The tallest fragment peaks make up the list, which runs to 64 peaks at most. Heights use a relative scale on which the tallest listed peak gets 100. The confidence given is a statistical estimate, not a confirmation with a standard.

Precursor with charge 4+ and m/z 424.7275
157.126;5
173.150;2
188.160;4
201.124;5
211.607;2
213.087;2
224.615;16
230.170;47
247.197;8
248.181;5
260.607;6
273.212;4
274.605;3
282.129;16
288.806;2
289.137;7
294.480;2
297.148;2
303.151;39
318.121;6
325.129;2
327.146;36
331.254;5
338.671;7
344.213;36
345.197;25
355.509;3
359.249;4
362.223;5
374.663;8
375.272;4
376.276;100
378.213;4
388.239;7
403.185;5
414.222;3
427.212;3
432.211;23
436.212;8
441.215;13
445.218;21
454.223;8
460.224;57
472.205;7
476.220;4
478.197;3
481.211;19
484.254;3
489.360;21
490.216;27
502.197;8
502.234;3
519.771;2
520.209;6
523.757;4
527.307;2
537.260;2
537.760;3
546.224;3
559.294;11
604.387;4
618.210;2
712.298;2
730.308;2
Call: (tmt)-DDVVAPDLDLK(tmt) + a calcium ion in place of two protons (+37.947 Da) (site open)
Certainty: 90%
Source protein: Titin (Ttn, A2ASS6)
Organism: Mus musculus
Measured neutral mass: 1694.881 Da
Peak labels:
157.126;5 = ?
173.150;2 = ?
188.160;4 = ?
201.124;5 = ?
211.607;2 = ?
213.087;2 = ?
224.615;16 = ?
230.170;47 = whole tag
247.197;8 = ?
248.181;5 = ?
260.607;6 = ?
273.212;4 = ?
274.605;3 = ?
282.129;16 = ?
288.806;2 = ?
289.137;7 = ?
294.480;2 = ?
297.148;2 = ?
303.151;39 = ?
318.121;6 = ?
325.129;2 = ?
327.146;36 = ?
331.254;5 = ?
338.671;7 = ?
344.213;36 = ?
345.197;25 = b1
355.509;3 = ?
359.249;4 = y1-NH3
362.223;5 = ?
374.663;8 = ?
375.272;4 = ?
376.276;100 = y1
378.213;4 = ?
388.239;7 = ?
403.185;5 = ?
414.222;3 = ?
427.212;3 = y5-NH3++
432.211;23 = ?
436.212;8 = ?
441.215;13 = ?
445.218;21 = ?
454.223;8 = ?
460.224;57 = b2
472.205;7 = ?
476.220;4 = ?
478.197;3 = ?
481.211;19 = ?
484.254;3 = y6++
489.360;21 = y2
490.216;27 = ?
502.197;8 = ?
502.234;3 = ?
519.771;2 = y7++
520.209;6 = ?
523.757;4 = ?
527.307;2 = ?
537.260;2 = ?
537.760;3 = ?
546.224;3 = ?
559.294;11 = b3
604.387;4 = y3
618.210;2 = ?
712.298;2 = ?
730.308;2 = ?

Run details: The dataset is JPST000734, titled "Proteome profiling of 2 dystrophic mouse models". Organism of origin: Mus musculus. Sample details: strain: C57BL/6 background; material: tibialis anterior muscle; health: mixed: healthy and Duchenne muscular dystrophy models; multiplexed genotypes: wild type, mdx, mdx52 (3 mice each); fraction: IEF fraction 05. Proteins were subjected to digestion with trypsin. Fragmentation by HCD; spectra measured on Q Exactive.